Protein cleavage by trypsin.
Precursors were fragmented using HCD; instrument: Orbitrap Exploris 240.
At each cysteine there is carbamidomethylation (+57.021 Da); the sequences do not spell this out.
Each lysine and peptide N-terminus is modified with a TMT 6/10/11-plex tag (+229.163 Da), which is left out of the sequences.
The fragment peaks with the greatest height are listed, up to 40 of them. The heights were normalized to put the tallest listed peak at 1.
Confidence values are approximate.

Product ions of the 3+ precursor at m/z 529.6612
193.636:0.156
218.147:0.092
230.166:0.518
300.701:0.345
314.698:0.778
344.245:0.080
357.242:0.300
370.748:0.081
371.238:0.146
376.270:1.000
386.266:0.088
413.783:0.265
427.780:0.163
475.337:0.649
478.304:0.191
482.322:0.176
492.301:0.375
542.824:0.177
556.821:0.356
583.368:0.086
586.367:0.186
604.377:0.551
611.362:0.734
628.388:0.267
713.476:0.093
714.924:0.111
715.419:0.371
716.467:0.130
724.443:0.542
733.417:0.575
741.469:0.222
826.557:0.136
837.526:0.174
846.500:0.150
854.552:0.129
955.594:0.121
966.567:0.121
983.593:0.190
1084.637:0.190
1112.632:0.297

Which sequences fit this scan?
RIELLEEVK
Confidence in the match: very strong

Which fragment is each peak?
193.636: b1(2+), 230.166: intact tag, 314.698: b3(2+), 371.238: b4(2+), 376.270: y1, 386.266: b1, 427.780: b5(2+), 475.337: y2, 482.322: b2-NH3, 492.301: b6(2+), 556.821: b7(2+), 586.367: y3-H2O, 604.377: y3, 611.362: b3-NH3, 628.388: b3, 713.476: a4, 724.443: b4-NH3, 733.417: y4, 741.469: b4, 826.557: a5, 837.526: b5-NH3, 846.500: y5, 854.552: b5, 955.594: a6, 966.567: b6-NH3, 983.593: b6, 1084.637: a7, 1112.632: b7